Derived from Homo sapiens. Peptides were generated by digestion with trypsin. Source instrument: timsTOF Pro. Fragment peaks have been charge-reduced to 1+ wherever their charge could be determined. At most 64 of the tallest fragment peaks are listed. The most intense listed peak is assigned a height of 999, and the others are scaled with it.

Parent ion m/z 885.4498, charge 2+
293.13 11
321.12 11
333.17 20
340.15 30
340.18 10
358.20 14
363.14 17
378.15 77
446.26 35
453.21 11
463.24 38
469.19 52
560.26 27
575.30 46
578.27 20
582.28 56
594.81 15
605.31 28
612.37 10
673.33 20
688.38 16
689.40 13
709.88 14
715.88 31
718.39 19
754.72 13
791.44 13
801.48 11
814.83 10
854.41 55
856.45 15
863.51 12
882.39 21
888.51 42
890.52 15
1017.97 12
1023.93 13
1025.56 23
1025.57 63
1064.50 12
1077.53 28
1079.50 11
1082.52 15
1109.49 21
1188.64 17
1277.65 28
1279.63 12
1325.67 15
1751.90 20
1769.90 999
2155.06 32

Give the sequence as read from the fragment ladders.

For the precursor at m/z 885.4498 in charge state 2+, the neutral mass is 1768.885 Da.

Series: y; read from: C-terminus; start: water plus a proton (19.018):
y? 333.17: +314.15 = a gap that fits Q + W (order open)
y? 446.26: +113.09 = L/I
y? 575.30: +129.04 = E
y? 688.38: +113.08 = L/I
y? 801.48: +113.10 = L/I
y? 888.51: +87.03 = S
y? 1025.56: +137.05 = H
y? 1188.64: +163.08 = Y
Interval from the last y ion to the full peptide (MH+): 581.25 = residues left unassigned

b series, read from the N-terminus, starting from a proton (1.007):
b? 340.15: +339.14 = residues left unassigned
b? 469.19: +129.04 = E
b? 582.28: +113.09 = L/I
b? 882.39: +300.11 = a gap that fits H + Y, or N + W (order open)
b? 1082.52: +200.13 = a gap that fits L/I + S, or T + V (order open)

Result: [gap 339.14]ELYHSLLEL[gap 314.15], incomplete where a mass is shown. Mass does not tell L from I, so L stands for either.

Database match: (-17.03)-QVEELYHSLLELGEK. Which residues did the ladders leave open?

339.14 Da is (-17.03)-QVE, whose residues add up to 339.143.
314.15 Da is GEK, whose residues add up to 314.159.
Calculated mass 1768.888 Da; observed 1768.885 Da.

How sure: 0.99
Fragment ions: 1769.90 [precursor], 582.28 [b(5)], 854.41 [a(7)], 469.19 [b(4)], 575.30 [y(5)], 888.51 [y(8)], 446.26 [y(4)], 715.88 [y(12)++], 340.15 [b(3)], 1025.56 [y(9)], 882.39 [b(7)], 333.17 [y(3)], 1188.64 [y(10)], 688.38 [y(6)], 1082.52 [b(9)], 594.81 [y(10)++], 1064.50 [b(9)-H2O], 801.48 [y(7)]